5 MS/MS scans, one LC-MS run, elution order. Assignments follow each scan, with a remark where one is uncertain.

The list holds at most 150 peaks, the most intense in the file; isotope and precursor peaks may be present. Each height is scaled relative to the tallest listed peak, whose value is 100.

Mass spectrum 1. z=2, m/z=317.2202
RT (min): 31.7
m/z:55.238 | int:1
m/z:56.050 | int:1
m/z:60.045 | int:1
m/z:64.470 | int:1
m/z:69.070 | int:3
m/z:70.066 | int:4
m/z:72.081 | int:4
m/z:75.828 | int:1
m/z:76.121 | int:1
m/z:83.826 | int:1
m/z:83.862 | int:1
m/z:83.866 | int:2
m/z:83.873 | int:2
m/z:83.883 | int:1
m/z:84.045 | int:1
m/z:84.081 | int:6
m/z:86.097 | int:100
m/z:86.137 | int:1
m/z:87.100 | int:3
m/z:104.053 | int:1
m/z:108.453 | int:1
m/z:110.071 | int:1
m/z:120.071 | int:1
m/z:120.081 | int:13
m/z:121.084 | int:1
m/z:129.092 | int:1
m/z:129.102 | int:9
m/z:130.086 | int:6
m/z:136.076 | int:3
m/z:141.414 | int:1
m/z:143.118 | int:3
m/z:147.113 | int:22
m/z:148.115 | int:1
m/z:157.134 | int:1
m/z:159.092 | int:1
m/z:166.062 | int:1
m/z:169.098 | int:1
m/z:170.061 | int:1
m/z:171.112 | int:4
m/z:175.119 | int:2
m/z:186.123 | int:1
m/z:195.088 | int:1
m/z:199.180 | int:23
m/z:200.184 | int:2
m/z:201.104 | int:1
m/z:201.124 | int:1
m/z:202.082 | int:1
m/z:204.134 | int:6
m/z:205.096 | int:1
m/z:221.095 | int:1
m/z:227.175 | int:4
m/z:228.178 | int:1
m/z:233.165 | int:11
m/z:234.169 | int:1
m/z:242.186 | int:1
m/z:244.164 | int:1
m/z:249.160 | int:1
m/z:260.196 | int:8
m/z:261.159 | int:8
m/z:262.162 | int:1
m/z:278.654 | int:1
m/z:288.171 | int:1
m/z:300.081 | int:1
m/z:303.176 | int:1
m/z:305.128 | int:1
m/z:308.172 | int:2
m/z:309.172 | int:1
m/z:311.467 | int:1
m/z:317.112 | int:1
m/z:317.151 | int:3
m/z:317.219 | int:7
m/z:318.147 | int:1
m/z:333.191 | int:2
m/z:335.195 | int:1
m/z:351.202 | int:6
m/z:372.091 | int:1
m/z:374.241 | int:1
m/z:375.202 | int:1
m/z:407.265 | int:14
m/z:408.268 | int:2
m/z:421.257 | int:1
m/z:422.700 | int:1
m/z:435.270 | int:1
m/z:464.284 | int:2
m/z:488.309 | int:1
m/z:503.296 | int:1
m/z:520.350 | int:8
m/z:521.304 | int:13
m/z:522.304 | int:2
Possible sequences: no confident match
Observed mass: 632.426 Da

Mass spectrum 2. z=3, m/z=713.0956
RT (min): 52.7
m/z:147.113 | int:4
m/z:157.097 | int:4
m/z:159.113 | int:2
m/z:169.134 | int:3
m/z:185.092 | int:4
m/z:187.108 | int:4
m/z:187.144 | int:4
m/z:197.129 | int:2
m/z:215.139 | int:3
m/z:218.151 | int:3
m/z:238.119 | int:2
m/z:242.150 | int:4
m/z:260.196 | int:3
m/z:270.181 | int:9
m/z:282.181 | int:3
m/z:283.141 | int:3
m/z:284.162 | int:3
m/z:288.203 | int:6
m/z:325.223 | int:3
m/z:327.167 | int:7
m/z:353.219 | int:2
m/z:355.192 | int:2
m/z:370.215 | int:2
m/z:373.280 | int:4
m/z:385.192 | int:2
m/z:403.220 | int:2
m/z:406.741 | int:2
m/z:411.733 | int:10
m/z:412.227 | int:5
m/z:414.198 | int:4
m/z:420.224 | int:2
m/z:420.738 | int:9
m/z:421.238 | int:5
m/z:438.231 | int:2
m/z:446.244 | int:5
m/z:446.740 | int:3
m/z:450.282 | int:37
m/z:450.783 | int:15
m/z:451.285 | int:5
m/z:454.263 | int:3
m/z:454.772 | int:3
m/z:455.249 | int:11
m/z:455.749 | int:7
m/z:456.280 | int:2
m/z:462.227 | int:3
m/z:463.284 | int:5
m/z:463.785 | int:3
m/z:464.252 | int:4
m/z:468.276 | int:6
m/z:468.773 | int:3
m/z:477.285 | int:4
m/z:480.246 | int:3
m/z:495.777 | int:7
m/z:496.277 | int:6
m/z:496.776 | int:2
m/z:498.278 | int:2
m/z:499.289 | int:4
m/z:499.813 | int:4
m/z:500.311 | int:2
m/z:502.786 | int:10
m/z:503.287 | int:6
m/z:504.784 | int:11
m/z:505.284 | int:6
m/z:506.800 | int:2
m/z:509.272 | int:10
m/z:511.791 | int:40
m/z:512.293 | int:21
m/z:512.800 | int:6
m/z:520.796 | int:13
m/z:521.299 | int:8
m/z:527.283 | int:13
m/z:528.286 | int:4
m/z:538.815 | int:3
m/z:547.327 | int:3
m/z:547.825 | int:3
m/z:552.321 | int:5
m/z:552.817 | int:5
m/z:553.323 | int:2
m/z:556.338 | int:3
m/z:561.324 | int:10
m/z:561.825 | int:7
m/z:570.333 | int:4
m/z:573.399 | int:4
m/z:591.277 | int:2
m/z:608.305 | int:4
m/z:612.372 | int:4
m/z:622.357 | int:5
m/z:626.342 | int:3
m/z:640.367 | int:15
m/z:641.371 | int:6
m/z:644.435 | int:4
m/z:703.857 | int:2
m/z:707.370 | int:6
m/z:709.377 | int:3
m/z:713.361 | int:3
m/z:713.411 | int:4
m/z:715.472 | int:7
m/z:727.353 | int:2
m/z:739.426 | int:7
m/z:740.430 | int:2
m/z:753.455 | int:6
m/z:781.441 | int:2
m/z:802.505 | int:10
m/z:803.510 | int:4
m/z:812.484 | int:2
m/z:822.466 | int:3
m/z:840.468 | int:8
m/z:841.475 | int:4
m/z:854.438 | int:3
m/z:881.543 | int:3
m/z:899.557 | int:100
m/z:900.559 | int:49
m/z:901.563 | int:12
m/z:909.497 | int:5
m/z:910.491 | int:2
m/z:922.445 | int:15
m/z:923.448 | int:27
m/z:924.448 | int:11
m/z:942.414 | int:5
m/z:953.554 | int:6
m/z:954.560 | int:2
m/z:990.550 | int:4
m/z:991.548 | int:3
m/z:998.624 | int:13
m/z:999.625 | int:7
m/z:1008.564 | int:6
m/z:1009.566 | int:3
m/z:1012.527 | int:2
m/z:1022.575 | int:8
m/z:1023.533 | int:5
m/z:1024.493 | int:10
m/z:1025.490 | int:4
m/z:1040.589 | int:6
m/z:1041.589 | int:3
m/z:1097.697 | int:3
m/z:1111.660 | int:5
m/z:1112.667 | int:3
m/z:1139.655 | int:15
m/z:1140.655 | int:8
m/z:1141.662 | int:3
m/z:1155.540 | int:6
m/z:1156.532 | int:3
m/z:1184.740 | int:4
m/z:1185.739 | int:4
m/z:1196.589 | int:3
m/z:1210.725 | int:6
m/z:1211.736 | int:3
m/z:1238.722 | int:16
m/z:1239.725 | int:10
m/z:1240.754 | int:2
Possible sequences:
1. IQNRQATITIVPSAASLIIK 70%
Observed mass: 2136.265 Da
Assignments: [(147.113, "y1"), (260.196, "y2"), (373.280, "y3"), (187.144, "y3 2+"), (573.399, "y5"), (644.435, "y6"), (715.472, "y7"), (802.505, "y8"), (899.557, "y9"), (450.282, "y9 2+"), (998.624, "y10"), (499.813, "y10 2+"), (242.150, "b2"), (1139.655, "b10"), (570.333, "b10 2+"), (1238.722, "b11"), (881.543, "y9-H2O"), (454.263, "b8-H2O 2+"), (1008.564, "b9-H2O"), (504.784, "b9-H2O 2+"), (561.324, "b10-H2O 2+"), (1111.660, "a10"), (1210.725, "a11"), (284.162, "int(VPS)"), (327.167, "int(PSAA)"), (414.198, "int(PSAAS)"), (527.283, "int(PSAASL)"), (450.783, "y9 2+ isotope"), (451.285, "y9 2+ 2nd isotope"), (500.311, "y10 2+ isotope"), (505.284, "b9-H2O 2+ isotope"), (528.286, "int(PSAASL) isotope"), (561.825, "b10-H2O 2+ isotope"), (803.510, "y8 isotope"), (900.559, "y9 isotope"), (901.563, "y9 2nd isotope"), (999.625, "y10 isotope"), (1009.566, "b9-H2O isotope"), (1112.667, "a10 isotope"), (1140.655, "b10 isotope"), (1141.662, "b10 2nd isotope"), (1211.736, "a11 isotope"), (1239.725, "b11 isotope")]

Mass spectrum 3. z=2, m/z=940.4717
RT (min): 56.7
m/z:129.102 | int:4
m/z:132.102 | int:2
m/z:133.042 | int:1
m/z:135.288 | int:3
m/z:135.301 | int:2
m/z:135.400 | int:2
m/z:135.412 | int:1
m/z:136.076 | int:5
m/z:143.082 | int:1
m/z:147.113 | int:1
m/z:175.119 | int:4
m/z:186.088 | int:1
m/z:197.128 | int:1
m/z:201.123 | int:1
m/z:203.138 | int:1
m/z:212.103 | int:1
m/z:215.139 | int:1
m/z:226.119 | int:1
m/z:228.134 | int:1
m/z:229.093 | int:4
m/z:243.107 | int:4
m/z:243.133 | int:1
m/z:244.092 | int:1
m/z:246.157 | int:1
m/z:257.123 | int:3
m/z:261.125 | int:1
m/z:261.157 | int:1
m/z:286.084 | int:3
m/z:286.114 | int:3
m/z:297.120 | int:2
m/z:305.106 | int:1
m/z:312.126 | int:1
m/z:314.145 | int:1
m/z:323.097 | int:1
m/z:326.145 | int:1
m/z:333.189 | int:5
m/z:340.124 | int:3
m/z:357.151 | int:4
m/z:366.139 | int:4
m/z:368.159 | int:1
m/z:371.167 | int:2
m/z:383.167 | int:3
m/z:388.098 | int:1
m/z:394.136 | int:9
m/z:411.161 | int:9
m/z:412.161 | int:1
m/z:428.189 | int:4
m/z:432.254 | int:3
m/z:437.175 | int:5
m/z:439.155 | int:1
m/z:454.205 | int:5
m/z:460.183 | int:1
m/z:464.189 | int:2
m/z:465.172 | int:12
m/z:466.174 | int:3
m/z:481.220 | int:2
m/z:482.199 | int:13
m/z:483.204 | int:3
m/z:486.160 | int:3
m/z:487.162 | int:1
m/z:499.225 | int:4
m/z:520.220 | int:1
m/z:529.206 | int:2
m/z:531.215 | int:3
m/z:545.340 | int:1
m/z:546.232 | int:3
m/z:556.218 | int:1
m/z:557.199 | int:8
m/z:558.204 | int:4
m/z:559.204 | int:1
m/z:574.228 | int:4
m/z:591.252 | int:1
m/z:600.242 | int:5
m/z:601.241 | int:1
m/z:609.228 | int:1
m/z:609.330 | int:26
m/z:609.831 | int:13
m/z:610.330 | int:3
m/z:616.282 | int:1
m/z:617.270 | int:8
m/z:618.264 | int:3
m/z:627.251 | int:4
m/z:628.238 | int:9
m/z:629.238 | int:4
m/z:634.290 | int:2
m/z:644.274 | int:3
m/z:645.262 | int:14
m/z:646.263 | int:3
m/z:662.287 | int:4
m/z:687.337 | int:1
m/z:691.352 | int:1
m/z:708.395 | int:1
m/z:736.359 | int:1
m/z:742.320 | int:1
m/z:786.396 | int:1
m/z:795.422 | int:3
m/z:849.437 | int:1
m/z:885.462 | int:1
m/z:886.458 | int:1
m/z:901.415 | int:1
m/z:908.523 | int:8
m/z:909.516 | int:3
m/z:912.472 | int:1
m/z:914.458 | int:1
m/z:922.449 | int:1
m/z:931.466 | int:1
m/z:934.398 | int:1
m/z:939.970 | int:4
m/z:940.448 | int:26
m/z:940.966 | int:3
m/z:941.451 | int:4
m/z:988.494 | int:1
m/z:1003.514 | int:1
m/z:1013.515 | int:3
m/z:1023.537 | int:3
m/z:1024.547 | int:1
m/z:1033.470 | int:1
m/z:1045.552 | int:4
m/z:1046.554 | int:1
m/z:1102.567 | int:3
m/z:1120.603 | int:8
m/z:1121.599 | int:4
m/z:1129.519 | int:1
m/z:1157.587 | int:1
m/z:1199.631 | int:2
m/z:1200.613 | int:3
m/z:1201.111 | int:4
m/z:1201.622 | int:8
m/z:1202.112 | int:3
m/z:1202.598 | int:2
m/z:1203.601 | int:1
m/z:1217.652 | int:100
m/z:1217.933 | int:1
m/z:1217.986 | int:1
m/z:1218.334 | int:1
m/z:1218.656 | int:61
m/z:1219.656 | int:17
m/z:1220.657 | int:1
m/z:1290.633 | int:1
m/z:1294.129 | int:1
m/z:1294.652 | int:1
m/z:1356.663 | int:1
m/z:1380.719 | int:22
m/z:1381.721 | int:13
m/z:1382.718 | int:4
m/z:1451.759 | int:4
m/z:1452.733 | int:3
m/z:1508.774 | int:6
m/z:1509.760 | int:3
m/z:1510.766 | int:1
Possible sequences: no confident match
Observed mass: 1878.929 Da

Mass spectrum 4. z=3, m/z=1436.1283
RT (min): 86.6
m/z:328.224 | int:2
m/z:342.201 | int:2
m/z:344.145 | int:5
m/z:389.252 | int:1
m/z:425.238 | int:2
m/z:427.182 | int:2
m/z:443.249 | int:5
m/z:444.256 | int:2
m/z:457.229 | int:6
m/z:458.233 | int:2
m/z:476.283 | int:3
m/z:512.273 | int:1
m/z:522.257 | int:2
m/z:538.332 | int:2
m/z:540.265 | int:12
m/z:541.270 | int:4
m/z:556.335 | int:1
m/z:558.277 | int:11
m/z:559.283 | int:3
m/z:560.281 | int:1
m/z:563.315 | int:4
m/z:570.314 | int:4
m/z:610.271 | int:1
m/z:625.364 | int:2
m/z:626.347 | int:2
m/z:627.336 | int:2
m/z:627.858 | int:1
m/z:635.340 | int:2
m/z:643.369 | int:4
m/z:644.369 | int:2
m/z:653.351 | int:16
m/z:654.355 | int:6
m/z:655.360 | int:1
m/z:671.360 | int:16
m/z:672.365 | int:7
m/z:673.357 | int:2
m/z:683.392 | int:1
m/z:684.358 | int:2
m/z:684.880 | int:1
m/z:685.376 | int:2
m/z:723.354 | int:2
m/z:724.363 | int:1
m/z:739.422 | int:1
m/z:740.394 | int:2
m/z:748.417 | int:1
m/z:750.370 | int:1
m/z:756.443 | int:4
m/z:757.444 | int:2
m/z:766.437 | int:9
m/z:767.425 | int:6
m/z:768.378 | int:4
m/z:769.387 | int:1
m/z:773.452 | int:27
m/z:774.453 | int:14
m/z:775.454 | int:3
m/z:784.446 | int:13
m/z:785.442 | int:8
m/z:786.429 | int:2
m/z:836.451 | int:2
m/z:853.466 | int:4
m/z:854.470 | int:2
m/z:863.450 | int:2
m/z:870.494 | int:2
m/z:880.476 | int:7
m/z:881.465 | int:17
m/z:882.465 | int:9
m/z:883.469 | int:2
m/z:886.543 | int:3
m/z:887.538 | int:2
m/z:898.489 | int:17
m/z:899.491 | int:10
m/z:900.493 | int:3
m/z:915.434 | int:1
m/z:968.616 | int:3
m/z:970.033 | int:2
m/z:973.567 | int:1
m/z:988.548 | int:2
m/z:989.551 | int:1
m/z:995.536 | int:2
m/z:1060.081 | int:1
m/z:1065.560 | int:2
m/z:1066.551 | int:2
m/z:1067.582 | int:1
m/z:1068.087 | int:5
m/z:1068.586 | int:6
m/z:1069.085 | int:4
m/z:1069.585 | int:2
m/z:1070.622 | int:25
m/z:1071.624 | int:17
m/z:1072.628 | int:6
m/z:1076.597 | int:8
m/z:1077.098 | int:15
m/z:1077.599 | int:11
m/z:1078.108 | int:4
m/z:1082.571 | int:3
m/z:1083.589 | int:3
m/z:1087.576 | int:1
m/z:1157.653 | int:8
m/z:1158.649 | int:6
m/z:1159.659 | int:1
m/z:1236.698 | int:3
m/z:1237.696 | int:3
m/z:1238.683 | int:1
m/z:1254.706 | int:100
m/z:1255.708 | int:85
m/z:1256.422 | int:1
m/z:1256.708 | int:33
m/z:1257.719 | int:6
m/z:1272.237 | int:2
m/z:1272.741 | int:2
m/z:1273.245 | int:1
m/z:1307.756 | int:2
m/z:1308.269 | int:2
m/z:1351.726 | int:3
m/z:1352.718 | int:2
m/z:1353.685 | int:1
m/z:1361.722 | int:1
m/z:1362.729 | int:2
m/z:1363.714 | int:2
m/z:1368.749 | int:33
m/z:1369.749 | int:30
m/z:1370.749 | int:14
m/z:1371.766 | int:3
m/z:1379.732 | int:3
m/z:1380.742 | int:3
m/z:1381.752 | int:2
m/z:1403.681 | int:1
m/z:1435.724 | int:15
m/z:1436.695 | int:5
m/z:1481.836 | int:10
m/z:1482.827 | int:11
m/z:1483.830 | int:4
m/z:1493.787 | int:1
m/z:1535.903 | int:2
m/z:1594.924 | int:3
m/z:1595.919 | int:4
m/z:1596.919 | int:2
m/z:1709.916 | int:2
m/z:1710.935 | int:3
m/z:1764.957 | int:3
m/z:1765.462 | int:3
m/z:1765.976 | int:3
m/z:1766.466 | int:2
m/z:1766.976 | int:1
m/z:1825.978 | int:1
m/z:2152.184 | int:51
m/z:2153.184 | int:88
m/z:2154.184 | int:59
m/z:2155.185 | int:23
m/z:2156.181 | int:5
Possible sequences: unknown
Observed mass: 4305.363 Da

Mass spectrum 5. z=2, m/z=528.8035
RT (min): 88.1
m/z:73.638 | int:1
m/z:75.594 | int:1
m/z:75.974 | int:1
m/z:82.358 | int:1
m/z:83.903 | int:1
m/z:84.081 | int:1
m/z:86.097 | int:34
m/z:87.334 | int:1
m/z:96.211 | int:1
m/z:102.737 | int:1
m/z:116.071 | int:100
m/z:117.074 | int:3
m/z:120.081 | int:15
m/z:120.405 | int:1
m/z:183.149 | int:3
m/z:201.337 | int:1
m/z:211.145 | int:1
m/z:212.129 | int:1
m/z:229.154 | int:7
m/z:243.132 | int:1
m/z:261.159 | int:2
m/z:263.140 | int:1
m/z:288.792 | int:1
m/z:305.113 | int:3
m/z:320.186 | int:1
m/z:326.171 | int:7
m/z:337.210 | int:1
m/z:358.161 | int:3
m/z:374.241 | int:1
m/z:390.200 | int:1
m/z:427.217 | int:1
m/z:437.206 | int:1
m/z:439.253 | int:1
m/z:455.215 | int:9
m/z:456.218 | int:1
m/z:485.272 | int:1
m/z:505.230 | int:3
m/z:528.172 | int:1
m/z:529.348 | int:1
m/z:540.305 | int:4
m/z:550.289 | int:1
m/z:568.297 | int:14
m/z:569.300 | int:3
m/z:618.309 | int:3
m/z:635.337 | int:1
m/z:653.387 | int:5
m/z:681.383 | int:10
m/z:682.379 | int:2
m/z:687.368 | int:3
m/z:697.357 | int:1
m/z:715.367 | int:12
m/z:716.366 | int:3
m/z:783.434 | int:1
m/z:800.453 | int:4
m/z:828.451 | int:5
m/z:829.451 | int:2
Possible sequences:
1. IPLDELFLP 90%
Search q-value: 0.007; Observed mass: 1055.592 Da
Assignments: [(116.071, "y1"), (229.154, "y2"), (211.145, "b2"), (439.253, "b4"), (568.297, "b5"), (681.383, "b6"), (828.451, "b7"), (715.367, "y6-H2O"), (550.289, "b5-H2O"), (183.149, "a2"), (540.305, "a5"), (653.387, "a6"), (800.453, "a7"), (243.132, "int(EL)"), (261.159, "int(LF)"), (326.171, "int(PLD)"), (358.161, "int(LDE)"), (374.241, "int(LFL)"), (390.200, "int(ELF)"), (455.215, "int(PLDE)"), (505.230, "int(DELF)"), (86.097, "Imm-L/I"), (120.081, "Imm-F"), (117.074, "y1 isotope"), (456.218, "int(PLDE) isotope"), (569.300, "b5 isotope"), (716.366, "y6-H2O isotope"), (829.451, "b7 isotope")]

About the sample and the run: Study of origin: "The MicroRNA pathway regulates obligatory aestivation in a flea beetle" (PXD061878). Sample: Psylliodes chrysocephalus. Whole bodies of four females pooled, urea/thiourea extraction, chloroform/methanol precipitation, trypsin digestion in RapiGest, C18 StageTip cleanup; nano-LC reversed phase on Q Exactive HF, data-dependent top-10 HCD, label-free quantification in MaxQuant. The sample: material: whole body, adult females (pool of 4). The peptides come from proteins digested with trypsin. Fragmentation = HCD.